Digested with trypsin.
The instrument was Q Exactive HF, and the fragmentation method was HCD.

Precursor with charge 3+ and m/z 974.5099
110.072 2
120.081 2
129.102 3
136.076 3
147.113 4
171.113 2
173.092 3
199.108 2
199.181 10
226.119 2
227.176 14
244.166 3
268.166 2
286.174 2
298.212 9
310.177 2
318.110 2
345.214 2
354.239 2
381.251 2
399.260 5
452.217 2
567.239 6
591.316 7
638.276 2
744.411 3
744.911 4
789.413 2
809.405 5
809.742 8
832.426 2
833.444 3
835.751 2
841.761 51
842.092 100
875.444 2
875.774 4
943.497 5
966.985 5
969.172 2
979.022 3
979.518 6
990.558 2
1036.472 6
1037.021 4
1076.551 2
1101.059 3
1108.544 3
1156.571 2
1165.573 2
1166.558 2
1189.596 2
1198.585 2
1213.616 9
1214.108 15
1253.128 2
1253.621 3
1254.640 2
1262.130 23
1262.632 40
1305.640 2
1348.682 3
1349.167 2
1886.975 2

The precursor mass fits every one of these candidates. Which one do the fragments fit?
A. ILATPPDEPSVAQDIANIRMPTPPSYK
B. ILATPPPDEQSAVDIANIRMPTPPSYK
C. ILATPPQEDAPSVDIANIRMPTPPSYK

ILATPPQEDAPSVDIANIRMPTPPSYK, choice C. Matched b and y ion counts: 12 for A, 12 for B and 15 for C.

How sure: almost certain
Fragment matches: y1-H2O 129.102, immonium Y 136.076, y1 147.113, y3++ 199.108, a2 199.181, b2 227.176, int. LAT-H2O 268.166, int. LAT 286.174, b3 298.212, y2 310.177, b4-H2O 381.251, b4 399.260, y8-NH3++ 452.217, int. PPQED 567.239, y5 591.316, int. PPQEDA 638.276, y13++ 744.411, y13++ M+1 744.911, y7 789.413, b8-NH3 833.444, y24+++ 875.444, y24+++ M+1 875.774, y17++ 943.497, y18++ 979.022, y18++ M+1 979.518, y9 1076.551, y20++ 1101.059, y21-NH3++ 1156.571, y22++ 1213.616, y22++ M+1 1214.108, y23-H2O++ 1253.128, y23-NH3++ 1253.621, b24-NH3++ 1254.640, y23++ 1262.130, y23++ M+1 1262.632